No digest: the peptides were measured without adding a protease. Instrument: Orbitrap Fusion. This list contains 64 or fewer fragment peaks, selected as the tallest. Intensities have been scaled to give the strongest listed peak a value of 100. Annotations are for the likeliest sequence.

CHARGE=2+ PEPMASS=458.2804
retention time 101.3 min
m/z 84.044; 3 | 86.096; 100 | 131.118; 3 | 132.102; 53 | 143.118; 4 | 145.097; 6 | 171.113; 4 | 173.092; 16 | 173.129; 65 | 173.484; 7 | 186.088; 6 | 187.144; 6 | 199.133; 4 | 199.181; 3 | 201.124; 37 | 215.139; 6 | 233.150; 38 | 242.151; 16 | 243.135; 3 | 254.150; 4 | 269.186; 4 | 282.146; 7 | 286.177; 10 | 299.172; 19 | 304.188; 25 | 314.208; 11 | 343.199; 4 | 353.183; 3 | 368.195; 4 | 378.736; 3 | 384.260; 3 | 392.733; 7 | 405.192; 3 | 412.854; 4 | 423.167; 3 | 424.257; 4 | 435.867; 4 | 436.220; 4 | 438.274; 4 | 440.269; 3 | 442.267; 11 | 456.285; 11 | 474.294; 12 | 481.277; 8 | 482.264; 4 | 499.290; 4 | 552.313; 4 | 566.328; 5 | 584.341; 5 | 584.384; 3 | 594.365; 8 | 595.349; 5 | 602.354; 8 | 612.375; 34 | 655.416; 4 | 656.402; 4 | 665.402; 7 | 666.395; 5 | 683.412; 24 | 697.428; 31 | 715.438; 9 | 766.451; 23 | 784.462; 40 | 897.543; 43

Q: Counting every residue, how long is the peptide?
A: A total of 9 residues.

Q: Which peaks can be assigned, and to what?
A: 132.102 -> y1 +L, 233.150 -> y2 +T, 304.188 -> y3 +A, 474.294 -> y5 +GL, 602.354 -> y6 +Q, 715.438 -> y7 +L, 201.124 -> b2 +SL, 314.208 -> b3 +L, 442.267 -> b4 +Q, 499.290 -> b5 +G, 612.375 -> b6 +L, 683.412 -> b7 +A, 784.462 -> b8 +T, 215.139 -> y2-H2O, 286.177 -> y3-H2O, 456.285 -> y5-H2O, 584.341 -> y6-H2O, 697.428 -> y7-H2O, 424.257 -> b4-H2O, 481.277 -> b5-H2O, 482.264 -> b5-NH3, 594.365 -> b6-H2O, 595.349 -> b6-NH3, 665.402 -> b7-H2O, 766.451 -> b8-H2O, 173.129 -> a2, 655.416 -> a7, 143.118 -> internal GL-CO, 145.097 -> internal AT-CO, 171.113 -> internal GL, 173.092 -> internal AT, 186.088 -> internal QG, 242.151 -> internal LQ, 299.172 -> internal LQG, 343.199 -> internal GLAT, 84.044 -> Imm-Q-NH3, 86.096 -> Imm-L/I

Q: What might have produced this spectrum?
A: SLLQGLATL (secure)

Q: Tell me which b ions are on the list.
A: b2, b3, b4, b5, b6, b7 and b8.

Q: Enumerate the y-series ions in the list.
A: y1, y2, y3, y5, y6 and y7.

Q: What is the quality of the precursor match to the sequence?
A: Referenced to the computed m/z of 458.2791, the error is +2.8 ppm.

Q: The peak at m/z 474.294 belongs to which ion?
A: The identity of the m/z 474.294 peak is y5: the last 5 residues (GLATL), charge 1+.